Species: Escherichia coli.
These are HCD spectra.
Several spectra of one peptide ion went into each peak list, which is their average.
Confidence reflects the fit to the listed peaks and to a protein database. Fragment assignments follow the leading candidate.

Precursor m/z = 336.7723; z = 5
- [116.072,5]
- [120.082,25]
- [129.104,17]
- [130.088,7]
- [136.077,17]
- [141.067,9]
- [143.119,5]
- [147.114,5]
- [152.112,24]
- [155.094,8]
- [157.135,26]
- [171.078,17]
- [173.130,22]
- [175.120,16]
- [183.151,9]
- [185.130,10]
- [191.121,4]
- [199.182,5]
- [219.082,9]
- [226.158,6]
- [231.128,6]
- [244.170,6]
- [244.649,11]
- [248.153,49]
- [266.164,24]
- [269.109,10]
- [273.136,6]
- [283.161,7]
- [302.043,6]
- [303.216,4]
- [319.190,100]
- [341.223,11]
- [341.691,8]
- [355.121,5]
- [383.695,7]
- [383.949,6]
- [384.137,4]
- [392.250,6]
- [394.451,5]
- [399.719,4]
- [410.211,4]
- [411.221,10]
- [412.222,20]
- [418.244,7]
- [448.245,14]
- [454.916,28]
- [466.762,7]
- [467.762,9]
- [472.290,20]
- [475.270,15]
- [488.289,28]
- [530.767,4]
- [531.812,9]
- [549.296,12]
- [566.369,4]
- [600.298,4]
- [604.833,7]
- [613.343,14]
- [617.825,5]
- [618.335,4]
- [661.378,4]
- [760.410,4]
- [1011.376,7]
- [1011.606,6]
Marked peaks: 147.114 [y1 +K]; 303.216 [y2 +R]; 152.112 [y2²⁺]; 418.244 [y3 +D]; 283.161 [y4²⁺ +F]; 475.270 [y7²⁺ +IRD]; 531.812 [y8²⁺ +I]; 613.343 [y9²⁺ +Y]; 454.916 [y10³⁺ +H]; 129.104 [y1-H2O]; 130.088 [y1-NH3]; 410.211 [y6-NH3²⁺]; 604.833 [y9-NH3²⁺]; 219.082 [b4-H2O²⁺]; 384.137 [int. DMH]; 120.082 [immonium F]; 136.077 [immonium Y]
Peptide: ADMHYIIRDFDRK [very strong, 99%]
Share of listed intensity explained: 26%; Cleavages seen: 8 of 12; Protein match: Peptidase T (pepT, P29745); Location: 273-285; Species: Escherichia coli; Stretches of unproven order: A1-M3, I7-D9